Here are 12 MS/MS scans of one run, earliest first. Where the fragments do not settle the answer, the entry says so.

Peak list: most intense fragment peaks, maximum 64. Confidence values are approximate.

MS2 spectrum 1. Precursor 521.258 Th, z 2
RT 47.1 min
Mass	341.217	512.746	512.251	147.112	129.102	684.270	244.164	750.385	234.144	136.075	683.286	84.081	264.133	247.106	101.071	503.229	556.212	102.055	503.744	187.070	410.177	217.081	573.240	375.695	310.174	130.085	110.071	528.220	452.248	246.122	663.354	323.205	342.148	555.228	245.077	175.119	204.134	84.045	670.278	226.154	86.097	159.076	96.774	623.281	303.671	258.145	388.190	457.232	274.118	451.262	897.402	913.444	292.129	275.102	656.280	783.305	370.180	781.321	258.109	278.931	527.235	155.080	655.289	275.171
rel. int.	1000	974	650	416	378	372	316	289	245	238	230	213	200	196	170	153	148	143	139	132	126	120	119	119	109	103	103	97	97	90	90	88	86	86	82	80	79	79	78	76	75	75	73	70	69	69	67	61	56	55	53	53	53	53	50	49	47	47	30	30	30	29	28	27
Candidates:
1) QYSGHQPPK	99%
Calculated mass: 1040.5039 Da
Matched intensity: 74%
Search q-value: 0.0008
Cleavage: one end was not made by the enzyme
Peak labels: 341.217 [y3], 512.746 [precursor-NH3²⁺], 512.251 [precursor-H2O²⁺], 147.112 [y1], 129.102 [y1-H2O], 684.270 [b6-NH3], 244.164 [y2], 750.385 [y7], 136.075 [imm Y], 683.286 [b6-H2O], 84.081 [imm K-NH3], 264.133 [a2], 101.071 [a1], 556.212 [b5-NH3], 410.177 [int(SGHQ)], 573.240 [b5], 375.695 [y7²⁺], 130.085 [y1-NH3], 110.071 [imm H], 452.248 [y4-NH3], 663.354 [y6], 323.205 [y3-H2O], 342.148 [b6-H2O²⁺], 555.228 [b5-H2O], 84.045 [imm Q-NH3], 226.154 [y2-H2O], 303.671 [y5²⁺], 457.232 [y8²⁺], 274.118 [b2-H2O], 451.262 [y4-H2O], 913.444 [y8], 292.129 [b2], 275.102 [b2-NH3], 781.321 [b7-NH3]

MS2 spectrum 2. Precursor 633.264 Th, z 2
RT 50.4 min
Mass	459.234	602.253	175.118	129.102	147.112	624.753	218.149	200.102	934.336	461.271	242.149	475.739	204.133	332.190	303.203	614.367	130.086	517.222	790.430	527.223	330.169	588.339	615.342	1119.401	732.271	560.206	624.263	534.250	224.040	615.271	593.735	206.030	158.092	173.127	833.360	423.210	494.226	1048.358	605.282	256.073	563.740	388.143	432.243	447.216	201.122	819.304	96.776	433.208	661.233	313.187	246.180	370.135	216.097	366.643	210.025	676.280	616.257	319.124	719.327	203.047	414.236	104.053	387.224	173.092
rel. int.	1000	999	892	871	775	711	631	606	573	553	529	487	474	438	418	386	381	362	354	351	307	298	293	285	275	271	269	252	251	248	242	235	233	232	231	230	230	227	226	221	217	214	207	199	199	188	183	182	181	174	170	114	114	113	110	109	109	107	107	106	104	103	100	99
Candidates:
1) MT(-18.01)AM(+15.99)NNASDNAK	75%
2) M(+15.99)T(-18.01)AMNNASDNAK	10%
Localization is not certain.
Peak labels (best match): 129.102 [y1-H2O], 147.112 [y1], 624.753 [precursor-NH3²⁺], 218.149 [y2], 934.336 [b9], 332.190 [y3], 130.086 [y1-NH3], 517.222 [y5-NH3], 1119.401 [b11], 732.271 [b7], 624.263 [precursor-H2O²⁺], 534.250 [y5], 833.360 [y8], 1048.358 [b10], 605.282 [y6], 388.143 [int(NASD)], 447.216 [y4], 201.122 [y2-NH3], 819.304 [b8], 661.233 [b6], 719.327 [y7], 104.053 [imm M]

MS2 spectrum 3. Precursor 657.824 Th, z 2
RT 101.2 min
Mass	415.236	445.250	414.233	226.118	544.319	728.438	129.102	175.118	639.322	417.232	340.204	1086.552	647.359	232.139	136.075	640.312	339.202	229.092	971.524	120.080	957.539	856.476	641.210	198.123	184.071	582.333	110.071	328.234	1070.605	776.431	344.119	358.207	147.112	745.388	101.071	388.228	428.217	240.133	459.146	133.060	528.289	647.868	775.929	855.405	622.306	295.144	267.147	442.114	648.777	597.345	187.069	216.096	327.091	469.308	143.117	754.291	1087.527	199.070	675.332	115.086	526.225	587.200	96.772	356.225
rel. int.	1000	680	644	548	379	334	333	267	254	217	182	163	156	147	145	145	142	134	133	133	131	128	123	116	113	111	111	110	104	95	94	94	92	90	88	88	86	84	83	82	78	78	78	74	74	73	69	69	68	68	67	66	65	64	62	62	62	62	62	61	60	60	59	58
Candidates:
1) (+57.02)-GNDDQALVGGVGR	60%
Peak labels: 445.250 [y5], 544.319 [y6], 728.438 [y8], 175.118 [y1], 1086.552 [y11], 232.139 [y2], 229.092 [b2], 971.524 [y10], 641.210 [b6-NH3], 344.119 [b3], 101.071 [imm Q], 388.228 [y4], 459.146 [b4], 442.114 [b4-NH3], 327.091 [b3-NH3], 754.291 [b7-NH3], 587.200 [b5]

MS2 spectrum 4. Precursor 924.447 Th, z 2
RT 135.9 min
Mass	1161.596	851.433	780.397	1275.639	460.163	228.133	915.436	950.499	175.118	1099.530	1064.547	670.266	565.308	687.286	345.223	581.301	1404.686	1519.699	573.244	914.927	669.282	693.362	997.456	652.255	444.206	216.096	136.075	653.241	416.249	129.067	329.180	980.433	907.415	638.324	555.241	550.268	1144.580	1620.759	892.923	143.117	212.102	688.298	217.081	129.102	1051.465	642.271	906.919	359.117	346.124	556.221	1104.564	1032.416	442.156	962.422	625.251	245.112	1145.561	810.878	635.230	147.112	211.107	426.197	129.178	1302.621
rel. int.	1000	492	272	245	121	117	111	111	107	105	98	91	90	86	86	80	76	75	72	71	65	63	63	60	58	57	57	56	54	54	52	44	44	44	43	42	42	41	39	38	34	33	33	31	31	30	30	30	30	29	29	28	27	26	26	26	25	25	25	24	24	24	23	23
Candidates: no peptide assigned

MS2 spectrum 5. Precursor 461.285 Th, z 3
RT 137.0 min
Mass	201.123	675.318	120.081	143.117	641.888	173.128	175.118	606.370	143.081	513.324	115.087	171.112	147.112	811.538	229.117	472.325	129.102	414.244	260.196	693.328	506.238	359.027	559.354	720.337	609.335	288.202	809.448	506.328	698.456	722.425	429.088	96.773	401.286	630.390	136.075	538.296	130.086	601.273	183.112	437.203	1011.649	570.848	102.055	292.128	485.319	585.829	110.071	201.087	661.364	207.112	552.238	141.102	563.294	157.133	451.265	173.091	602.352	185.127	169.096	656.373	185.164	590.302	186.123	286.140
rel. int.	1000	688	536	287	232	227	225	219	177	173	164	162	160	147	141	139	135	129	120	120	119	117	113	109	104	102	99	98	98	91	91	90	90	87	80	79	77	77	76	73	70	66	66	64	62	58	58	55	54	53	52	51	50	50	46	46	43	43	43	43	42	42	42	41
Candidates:
1) VAAESILK(+57.02)GPVIK	70%
Peak labels: 143.117 [a2], 641.888 [y12²⁺], 606.370 [y11²⁺], 171.112 [b2], 147.112 [y1], 811.538 [y7], 129.102 [y1-H2O], 260.196 [y2], 506.328 [y9²⁺], 698.456 [y6], 130.086 [y1-NH3], 1011.649 [y9], 570.848 [y10²⁺], 102.055 [imm E]

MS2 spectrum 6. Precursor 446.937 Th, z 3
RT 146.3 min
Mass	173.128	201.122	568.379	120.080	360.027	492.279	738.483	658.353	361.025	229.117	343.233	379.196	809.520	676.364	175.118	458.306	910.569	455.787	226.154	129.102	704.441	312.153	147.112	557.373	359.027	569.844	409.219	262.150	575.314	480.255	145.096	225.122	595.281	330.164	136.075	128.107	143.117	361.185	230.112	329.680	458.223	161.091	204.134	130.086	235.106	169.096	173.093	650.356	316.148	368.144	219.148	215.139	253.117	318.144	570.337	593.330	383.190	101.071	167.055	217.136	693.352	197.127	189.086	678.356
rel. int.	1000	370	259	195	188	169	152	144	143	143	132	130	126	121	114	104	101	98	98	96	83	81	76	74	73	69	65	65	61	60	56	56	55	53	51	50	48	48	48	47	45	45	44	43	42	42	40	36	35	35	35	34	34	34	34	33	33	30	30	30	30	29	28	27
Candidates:
1) SIDLTAGIPKPVK	99%
Calculated mass: 1337.7919 Da
Matched intensity: 51%
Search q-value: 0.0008
Cleavage: one end was not made by the enzyme
Peak labels: 173.128 [a2], 201.122 [b2], 568.379 [y5], 738.483 [y7], 229.117 [int(ID)], 343.233 [y3], 809.520 [y8], 910.569 [y9], 455.787 [y9²⁺], 226.154 [int(PK)], 129.102 [y1-H2O], 312.153 [int(DLT-H2O)], 147.112 [y1], 569.844 [y11²⁺], 330.164 [int(DLT)], 230.112 [int(TAG)], 130.086 [y1-NH3], 316.148 [b3], 215.139 [int(LT)], 197.127 [int(PV)]

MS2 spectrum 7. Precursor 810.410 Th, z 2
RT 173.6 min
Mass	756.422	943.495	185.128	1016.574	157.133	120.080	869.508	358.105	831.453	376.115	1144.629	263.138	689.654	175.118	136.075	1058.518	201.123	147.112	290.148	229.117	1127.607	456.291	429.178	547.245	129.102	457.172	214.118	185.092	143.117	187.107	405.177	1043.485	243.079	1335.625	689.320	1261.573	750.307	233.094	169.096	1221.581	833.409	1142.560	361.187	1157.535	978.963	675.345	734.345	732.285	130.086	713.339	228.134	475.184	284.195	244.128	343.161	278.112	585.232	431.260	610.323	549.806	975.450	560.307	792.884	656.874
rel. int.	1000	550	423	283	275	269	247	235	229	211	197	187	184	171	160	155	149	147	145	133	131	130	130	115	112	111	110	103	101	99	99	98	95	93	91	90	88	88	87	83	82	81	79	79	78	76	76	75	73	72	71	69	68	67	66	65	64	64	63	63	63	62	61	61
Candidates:
1) EMDVQFIPVEQGVK as its M+1 isotope	99%
Calculated mass: 1617.8072 Da
Matched intensity: 40%
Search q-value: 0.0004
Peak labels: 756.422 [y7], 1016.574 [y9], 120.080 [imm F], 869.508 [y8], 358.105 [b3-H2O], 376.115 [b3], 1144.629 [y10], 147.112 [y1], 1127.607 [y10-NH3], 129.102 [y1-H2O], 457.172 [b4-H2O], 243.079 [b2-H2O], 750.307 [b6], 233.094 [a2], 130.086 [y1-NH3], 475.184 [b4], 343.161 [int(DVQ)], 585.232 [b5-H2O], 431.260 [y4], 560.307 [y5]

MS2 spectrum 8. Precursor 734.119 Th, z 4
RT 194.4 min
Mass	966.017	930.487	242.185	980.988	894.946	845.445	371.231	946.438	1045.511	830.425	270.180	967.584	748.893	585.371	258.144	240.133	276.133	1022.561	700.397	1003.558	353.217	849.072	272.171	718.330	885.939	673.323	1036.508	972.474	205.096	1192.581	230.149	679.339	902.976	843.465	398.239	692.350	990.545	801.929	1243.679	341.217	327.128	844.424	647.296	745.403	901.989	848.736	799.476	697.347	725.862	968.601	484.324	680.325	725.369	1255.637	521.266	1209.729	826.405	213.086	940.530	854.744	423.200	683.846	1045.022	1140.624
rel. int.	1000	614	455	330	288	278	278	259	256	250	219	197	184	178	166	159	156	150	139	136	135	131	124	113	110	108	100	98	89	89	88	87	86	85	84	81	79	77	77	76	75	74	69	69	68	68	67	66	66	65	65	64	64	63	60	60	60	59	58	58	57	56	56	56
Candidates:
1) EKLPDNFQTAEYLQDHGFVDTIVPR as its M+1 isotope	99%
Calculated mass: 2931.4403 Da
Matched intensity: 40%
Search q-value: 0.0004
Peak labels: 980.988 [y17²⁺], 894.946 [y15²⁺], 371.231 [b3], 830.425 [y14²⁺], 748.893 [y13²⁺], 585.371 [y5], 258.144 [b2], 240.133 [b2-H2O], 700.397 [y6], 1003.558 [y9], 353.217 [b3-H2O], 272.171 [y2], 885.939 [y15-H2O²⁺], 1036.508 [y18-NH3²⁺], 972.474 [b8], 230.149 [a2], 679.339 [b6-H2O], 692.350 [y12²⁺], 327.128 [int(PDN)], 844.424 [b7], 799.476 [y7], 697.347 [b6], 484.324 [y4], 680.325 [b6-NH3], 1255.637 [y11], 826.405 [b7-H2O], 854.744 [b22³⁺], 683.846 [y12-NH3²⁺], 1045.022 [y18²⁺], 1140.624 [y10]

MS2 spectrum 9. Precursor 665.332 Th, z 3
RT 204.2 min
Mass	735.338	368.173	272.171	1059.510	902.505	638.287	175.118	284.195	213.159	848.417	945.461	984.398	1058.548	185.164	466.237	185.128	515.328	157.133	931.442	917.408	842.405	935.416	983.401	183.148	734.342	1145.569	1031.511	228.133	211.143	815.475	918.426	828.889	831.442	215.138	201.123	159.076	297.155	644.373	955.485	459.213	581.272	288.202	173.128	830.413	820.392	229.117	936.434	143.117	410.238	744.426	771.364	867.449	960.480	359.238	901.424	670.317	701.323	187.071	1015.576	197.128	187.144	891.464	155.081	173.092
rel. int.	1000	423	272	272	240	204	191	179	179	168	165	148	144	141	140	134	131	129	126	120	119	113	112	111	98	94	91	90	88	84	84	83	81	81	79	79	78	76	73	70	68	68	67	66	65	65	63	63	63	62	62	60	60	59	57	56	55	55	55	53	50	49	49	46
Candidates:
1) AGVLC(+57.02)EAFSPILPGDYQR as its M+1 isotope	99%
Calculated mass: 1991.9775 Da
Matched intensity: 37%
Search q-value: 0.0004
Peak labels: 735.338 [y6], 368.173 [y6²⁺], 638.287 [y5], 175.118 [y1], 848.417 [y7], 1058.548 [y9], 466.237 [y3], 917.408 [b9-H2O], 935.416 [b9], 1145.569 [b11], 228.133 [b3], 581.272 [y4], 830.413 [y7-H2O], 701.323 [b7]

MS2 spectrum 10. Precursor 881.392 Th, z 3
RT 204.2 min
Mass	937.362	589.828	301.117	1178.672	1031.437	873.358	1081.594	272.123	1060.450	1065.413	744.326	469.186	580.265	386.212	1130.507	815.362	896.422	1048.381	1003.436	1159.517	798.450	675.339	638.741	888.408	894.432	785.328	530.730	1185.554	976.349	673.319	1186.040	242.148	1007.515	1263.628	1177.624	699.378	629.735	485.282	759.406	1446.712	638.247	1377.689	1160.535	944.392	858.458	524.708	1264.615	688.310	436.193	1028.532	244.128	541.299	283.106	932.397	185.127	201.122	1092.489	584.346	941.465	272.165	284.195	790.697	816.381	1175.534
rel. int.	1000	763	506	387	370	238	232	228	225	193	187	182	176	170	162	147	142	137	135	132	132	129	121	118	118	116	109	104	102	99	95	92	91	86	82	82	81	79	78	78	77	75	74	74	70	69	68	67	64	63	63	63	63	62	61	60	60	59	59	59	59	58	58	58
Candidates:
1) (+57.02)-VDPETGEFAGVFSAIQPSDSDM(+15.99)GGR	30%
2) VD(+57.02)PETGEFAGVFSAIQPSDSDM(+15.99)GGR	5%
Localization is not certain.
Peak labels (best match): 937.362 [y9], 272.123 [b2], 1060.450 [b10], 1065.413 [y10], 469.186 [y9²⁺], 1048.381 [y10-NH3], 1003.436 [b9], 1159.517 [b11], 785.328 [b7], 1186.040 [y23²⁺], 638.247 [y6], 524.708 [y10-NH3²⁺], 436.193 [y4], 244.128 [a2], 932.397 [b8]

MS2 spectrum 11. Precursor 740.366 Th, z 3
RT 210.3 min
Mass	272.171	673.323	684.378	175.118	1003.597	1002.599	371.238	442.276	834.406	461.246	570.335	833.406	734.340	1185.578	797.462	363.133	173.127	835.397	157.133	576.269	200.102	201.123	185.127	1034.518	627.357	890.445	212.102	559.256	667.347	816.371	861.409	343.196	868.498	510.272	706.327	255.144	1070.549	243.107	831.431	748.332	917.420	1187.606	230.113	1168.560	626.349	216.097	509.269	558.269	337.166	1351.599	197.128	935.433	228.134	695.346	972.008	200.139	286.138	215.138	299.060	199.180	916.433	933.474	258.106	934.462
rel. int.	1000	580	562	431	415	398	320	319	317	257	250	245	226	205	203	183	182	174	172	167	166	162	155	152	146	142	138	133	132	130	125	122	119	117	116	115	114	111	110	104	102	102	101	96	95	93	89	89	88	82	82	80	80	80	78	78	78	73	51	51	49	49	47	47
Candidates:
1) AAGMNLFQTVDSDALNQAVPR as its M+1 isotope	45%
2) AAGMN(+0.98)LFQTVDSDALNQAVPR	40%
A deamidated peptide is hard to tell from a heavier isotope of the unmodified one.
Peak labels (best match): 272.171 [y2], 684.378 [y6], 175.118 [y1], 371.238 [y3], 442.276 [y4], 570.335 [y5], 1185.578 [y11], 797.462 [y7], 173.127 [int(TV-CO)], 157.133 [int(AL-CO)], 200.102 [b3], 201.123 [int(TV)], 185.127 [int(AL)], 212.102 [int(QT-H2O)], 667.347 [y6-NH3], 816.371 [b8-NH3], 868.498 [y8], 255.144 [y2-NH3], 1070.549 [y10], 243.107 [int(NQ)], 917.420 [b9-NH3], 230.113 [int(QT)], 1168.560 [y11-NH3], 558.269 [b6], 197.128 [int(VP)], 228.134 [int(NL)], 200.139 [int(NL-CO)], 916.433 [b9-H2O]

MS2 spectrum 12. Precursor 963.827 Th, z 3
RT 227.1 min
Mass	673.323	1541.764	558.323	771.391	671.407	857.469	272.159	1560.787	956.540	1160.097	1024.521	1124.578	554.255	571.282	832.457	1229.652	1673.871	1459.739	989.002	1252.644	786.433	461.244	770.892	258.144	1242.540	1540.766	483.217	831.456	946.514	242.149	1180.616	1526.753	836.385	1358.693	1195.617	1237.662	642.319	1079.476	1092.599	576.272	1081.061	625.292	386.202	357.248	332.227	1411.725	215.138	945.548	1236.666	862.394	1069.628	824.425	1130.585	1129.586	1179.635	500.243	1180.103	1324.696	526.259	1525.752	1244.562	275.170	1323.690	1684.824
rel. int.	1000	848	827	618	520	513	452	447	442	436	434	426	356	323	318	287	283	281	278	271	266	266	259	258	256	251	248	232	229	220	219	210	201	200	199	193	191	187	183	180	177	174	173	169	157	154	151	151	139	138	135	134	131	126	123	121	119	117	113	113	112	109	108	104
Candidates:
1) SGLQNAASIAGM(+15.99)VLTTEC(+57.02)IVADLPEK(+57.02)K	70%
Peak labels: 558.323 [y4], 671.407 [y5], 857.469 [y7], 272.159 [int(ASI)], 1560.787 [y13], 956.540 [y8], 1160.097 [y21²⁺], 1024.521 [y18²⁺], 1124.578 [y20²⁺], 554.255 [b6-NH3], 571.282 [b6], 1229.652 [y10], 1673.871 [y14], 1459.739 [y12], 989.002 [y17²⁺], 1252.644 [y23²⁺], 786.433 [y6], 461.244 [int(M(+15.99)VLT)], 258.144 [b3], 483.217 [b5-NH3], 242.149 [int(LQ)], 1358.693 [y11], 1195.617 [y22²⁺], 642.319 [b7], 1081.061 [y19²⁺], 625.292 [b7-NH3], 386.202 [b4], 332.227 [y2], 215.138 [int(LT)], 1069.628 [y9], 824.425 [b9-H2O], 500.243 [b5]

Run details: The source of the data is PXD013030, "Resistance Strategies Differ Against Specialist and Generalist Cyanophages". The proteins underwent trypsin digestion. MS instrument: Q Exactive | fragmentation: HCD.